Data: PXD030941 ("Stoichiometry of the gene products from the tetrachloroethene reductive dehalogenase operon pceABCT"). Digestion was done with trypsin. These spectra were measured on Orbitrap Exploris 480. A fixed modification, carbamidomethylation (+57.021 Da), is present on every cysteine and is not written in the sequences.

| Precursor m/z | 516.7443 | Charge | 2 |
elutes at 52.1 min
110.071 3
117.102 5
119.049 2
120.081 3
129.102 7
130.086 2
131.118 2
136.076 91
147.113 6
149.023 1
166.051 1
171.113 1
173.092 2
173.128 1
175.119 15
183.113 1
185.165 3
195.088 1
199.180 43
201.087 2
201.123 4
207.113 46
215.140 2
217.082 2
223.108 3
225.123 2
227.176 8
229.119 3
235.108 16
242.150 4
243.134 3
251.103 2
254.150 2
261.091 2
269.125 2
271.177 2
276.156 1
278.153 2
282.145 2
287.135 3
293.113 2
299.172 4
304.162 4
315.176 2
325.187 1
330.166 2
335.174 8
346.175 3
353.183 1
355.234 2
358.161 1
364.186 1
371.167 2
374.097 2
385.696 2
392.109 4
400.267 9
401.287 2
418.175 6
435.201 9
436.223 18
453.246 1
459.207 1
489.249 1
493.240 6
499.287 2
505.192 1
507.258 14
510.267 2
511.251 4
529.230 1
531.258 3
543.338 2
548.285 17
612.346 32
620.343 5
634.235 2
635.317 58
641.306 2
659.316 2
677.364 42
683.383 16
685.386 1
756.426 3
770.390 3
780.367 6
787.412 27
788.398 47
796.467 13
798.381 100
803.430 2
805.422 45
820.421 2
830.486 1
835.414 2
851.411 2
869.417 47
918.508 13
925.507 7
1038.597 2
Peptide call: YAYSIMER [0.99]
Elemental formula: C46H69N11O14S; Error: -0.6 ppm; Backbone bonds with an ion: 7 of 7; Observed mass: 1031.474 Da
Fragment assignments: y1 at 175.119, y2 at 304.162, y3 at 435.201, y4 at 548.285, y5 at 635.317, y6 at 798.381, y7 at 869.417, b2 at 235.108, y2-NH3 at 287.135, y3-NH3 at 418.175, y4-NH3 at 531.258, y6-H2O at 780.367, y7-H2O at 851.411, a2 at 207.113, SI-CO internal at 173.128, SI-H2O internal at 183.113, SI internal at 201.123, YS-CO internal at 223.108, YS internal at 251.103, ME internal at 261.091, YSI-H2O internal at 346.175, YSI internal at 364.186, imm Y at 136.076